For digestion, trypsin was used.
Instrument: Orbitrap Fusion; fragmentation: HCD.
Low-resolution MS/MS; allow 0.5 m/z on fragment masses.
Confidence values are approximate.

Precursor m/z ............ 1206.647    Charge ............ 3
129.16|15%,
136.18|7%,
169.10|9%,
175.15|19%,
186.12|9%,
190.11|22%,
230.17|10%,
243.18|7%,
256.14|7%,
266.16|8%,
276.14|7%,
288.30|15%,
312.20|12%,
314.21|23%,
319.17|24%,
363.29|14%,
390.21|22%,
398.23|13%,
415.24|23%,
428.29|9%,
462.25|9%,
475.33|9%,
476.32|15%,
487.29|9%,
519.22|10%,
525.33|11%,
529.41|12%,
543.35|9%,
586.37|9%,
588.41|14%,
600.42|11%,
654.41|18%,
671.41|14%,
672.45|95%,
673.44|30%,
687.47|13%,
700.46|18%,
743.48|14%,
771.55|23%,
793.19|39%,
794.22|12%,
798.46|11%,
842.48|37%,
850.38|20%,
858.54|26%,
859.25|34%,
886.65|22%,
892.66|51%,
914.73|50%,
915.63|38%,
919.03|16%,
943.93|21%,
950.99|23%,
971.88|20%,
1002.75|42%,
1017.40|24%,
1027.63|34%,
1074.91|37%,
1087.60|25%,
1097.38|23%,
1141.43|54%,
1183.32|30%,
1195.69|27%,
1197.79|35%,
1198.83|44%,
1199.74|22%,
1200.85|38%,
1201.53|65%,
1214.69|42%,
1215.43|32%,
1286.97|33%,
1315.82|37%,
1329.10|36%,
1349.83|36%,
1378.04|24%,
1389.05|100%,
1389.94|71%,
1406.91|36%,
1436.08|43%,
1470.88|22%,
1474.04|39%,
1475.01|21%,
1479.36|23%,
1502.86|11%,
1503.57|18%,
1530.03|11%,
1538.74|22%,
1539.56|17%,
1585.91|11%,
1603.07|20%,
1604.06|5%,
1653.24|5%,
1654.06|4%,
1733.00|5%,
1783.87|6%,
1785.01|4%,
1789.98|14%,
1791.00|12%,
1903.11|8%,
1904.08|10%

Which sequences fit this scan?
ANQTKEGLPVALDKHILGFDTGDAVLNEAAQILR
Confidence: almost certain, 99%

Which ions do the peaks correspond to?
175.15: y_1, 288.30: y_2, 529.41: y_4, 600.42: y_5, 671.41: y_6, 914.73: y_8, 1027.63: y_9, 1197.79: y_11, 1470.88: y_14, 1585.91: y_15, 1733.00: y_16, 1789.98: y_17, 1903.11: y_18, 1141.43: y_21++, 1198.83: y_22++, 1389.05: y_26++, 1474.04: y_28++, 1538.74: y_29++, 1653.24: y_31++, 1183.32: y_33+++, 186.12: b_2, 314.21: b_3, 415.24: b_4, 543.35: b_5, 672.45: b_6, 842.48: b_8, 943.93: b_18++, 1017.40: b_19++, 1074.91: b_20++, 886.65: y_17-H2O++, 169.10: b_2-NH3, 398.23: b_4-NH3, 525.33: b_5-H2O, 654.41: b_6-H2O, 1200.85: precursor-H2O+++, 673.44: b_6 isotope, 1791.00: y_17 isotope, 1904.08: y_18 isotope

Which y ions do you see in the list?
y1, y2, y4, y5, y6, y8, y9, y11, y14, y15, y16, y17, y18, y21, y22, y26, y28, y29, y31 and y33.

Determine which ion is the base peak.
m/z: 1389.05 | Ion: y_26++ | Description: the last 26 residues (PVALDKHILGFDTGDAVLNEAAQILR), charge 2+